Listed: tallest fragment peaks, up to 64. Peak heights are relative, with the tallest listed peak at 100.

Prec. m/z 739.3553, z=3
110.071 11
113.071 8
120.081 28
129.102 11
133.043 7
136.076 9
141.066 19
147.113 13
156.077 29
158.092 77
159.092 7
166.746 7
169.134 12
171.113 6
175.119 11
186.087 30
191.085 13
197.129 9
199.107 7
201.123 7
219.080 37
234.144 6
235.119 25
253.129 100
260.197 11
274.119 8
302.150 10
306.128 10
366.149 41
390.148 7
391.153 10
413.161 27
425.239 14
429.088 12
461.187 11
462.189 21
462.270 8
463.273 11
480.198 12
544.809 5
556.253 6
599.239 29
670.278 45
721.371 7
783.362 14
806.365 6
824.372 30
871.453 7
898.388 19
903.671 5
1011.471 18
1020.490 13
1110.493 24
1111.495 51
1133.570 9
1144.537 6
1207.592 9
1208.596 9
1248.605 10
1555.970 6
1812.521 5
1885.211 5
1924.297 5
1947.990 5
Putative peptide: NAPTVC[Carbamidomethyl]GHTAPVLDIAWC[Carbamidomethyl]PH [99%]
Chemical formula: C97H146N28O28S2 | Error: +6.2 ppm | Explained intensity: 45% | Cleavages seen: 10 of 19 | Source protein: Coronin-1A (CORO1A, P31146) | Observed mass: 2215.044 Da | Stretches of unproven order: N1-A2, P3-A10, P11-V12
Labelled peaks:
110.071 11 immonium H
113.071 8 ?
120.081 28 ?
129.102 11 ?
133.043 7 immonium C(cam)
136.076 9 ?
141.066 19 ?
147.113 13 ?
156.077 29 y(1)
158.092 77 a(2)
159.092 7 immonium W
166.746 7 ?
169.134 12 ?
171.113 6 ?
175.119 11 ?
186.087 30 b(2)
191.085 13 ?
197.129 9 ?
199.107 7 ?
201.123 7 ?
219.080 37 ?
234.144 6 ?
235.119 25 y(2)-H2O
253.129 100 y(2)
260.197 11 ?
274.119 8 ?
302.150 10 ?
306.128 10 ?
366.149 41 ?
390.148 7 ?
391.153 10 ?
413.161 27 y(3)
425.239 14 int(PVLD)
429.088 12 ?
461.187 11 ?
462.189 21 ?
462.270 8 ?
463.273 11 ?
480.198 12 ?
544.809 5 ?
556.253 6 ?
599.239 29 y(4)
670.278 45 y(5)
721.371 7 ?
783.362 14 y(6)
806.365 6 ?
824.372 30 ?
871.453 7 ?
898.388 19 y(7)
903.671 5 ?
1011.471 18 y(8)
1020.490 13 ?
1110.493 24 ?
1111.495 51 ?
1133.570 9 ?
1144.537 6 ?
1207.592 9 y(10)
1208.596 9 y(10) iso1
1248.605 10 ?
1555.970 6 ?
1812.521 5 ?
1885.211 5 ?
1924.297 5 ?
1947.990 5 ?

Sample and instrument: Organism: Homo sapiens. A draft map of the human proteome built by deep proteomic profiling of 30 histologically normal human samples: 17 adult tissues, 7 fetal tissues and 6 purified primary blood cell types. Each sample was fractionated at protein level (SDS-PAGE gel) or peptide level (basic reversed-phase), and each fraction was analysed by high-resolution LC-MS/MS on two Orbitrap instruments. The sample: clinical group: histologically normal; time: adult; material: CD4+ T cells; extract: basic reversed-phase peptide fractionation; method: basic reversed-phase fractionation, LTQ Orbitrap Velos; fraction: 19. The method of fragmentation was HCD.